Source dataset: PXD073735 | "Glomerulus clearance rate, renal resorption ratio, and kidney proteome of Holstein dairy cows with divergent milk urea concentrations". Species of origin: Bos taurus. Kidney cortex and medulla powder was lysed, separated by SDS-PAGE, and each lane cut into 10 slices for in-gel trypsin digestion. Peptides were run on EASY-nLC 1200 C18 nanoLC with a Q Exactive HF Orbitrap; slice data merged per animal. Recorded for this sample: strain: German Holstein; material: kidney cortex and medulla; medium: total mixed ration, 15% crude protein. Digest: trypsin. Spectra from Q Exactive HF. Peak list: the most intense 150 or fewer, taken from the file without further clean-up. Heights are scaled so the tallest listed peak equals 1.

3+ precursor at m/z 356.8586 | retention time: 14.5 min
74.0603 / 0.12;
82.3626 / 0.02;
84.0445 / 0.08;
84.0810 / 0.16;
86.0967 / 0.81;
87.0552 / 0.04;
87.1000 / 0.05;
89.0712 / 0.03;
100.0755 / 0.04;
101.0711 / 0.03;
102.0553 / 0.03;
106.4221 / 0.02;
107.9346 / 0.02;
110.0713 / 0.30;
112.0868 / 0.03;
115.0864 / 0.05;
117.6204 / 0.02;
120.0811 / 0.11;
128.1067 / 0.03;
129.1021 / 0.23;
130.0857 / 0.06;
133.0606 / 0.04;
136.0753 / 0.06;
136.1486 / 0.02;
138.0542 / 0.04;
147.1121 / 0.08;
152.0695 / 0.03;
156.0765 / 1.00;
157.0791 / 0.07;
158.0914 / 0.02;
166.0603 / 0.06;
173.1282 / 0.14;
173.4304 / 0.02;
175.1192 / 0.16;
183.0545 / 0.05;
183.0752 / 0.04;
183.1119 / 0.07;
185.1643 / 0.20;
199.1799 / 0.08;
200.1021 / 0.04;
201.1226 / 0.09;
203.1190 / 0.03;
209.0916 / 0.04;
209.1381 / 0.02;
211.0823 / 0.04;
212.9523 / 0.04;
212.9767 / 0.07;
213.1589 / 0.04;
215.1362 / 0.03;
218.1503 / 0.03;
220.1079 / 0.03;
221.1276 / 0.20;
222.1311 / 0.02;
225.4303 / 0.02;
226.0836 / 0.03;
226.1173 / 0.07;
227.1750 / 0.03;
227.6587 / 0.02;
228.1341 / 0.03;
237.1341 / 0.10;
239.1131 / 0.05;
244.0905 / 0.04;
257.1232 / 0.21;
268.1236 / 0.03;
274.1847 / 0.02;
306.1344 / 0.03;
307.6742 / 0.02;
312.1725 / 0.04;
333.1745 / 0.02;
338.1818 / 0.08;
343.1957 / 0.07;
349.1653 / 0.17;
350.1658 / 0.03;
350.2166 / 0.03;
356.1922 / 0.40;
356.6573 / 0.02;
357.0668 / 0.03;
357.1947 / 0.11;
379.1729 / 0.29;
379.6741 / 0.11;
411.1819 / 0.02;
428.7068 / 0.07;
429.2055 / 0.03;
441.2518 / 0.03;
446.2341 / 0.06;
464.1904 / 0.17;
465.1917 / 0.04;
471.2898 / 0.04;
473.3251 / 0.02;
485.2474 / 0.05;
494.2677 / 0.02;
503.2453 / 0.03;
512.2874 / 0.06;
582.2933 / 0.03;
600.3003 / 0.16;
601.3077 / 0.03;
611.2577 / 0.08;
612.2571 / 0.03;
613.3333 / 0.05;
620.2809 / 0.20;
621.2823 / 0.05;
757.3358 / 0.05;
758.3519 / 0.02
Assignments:
  84.0445 imm. E-H2O
  86.0967 imm. L/I
  87.1000 imm. L/I 13C
  102.0553 imm. E
  110.0713 imm. H
  112.0868 imm. R-NH3
  158.0914 y1-NH3
  175.1192 y1
  185.1643 a2
  213.1589 b2
  312.1725 b5^2
  350.2166 int IVH
  379.1729 y6^2
  379.6741 y6^2 13C
  411.1819 int VHC(pam)
  428.7068 y7^2
  429.2055 y7^2 13C
  446.2341 y4
  485.2474 y8^2
  620.2809 y5
  621.2823 y5 13C
  757.3358 y6
Proposed peptide: VIVHC(pam)AAER (firm, 99%)
PTMs: propionamide on C5
Error: -0.6 ppm
Intensity explained: 32%
Bonds covered: 6 of 8
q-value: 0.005
Measured neutral mass: 1067.554 Da
Termini: one end was not made by the enzyme
Order not fixed by the main ion series: A6-E8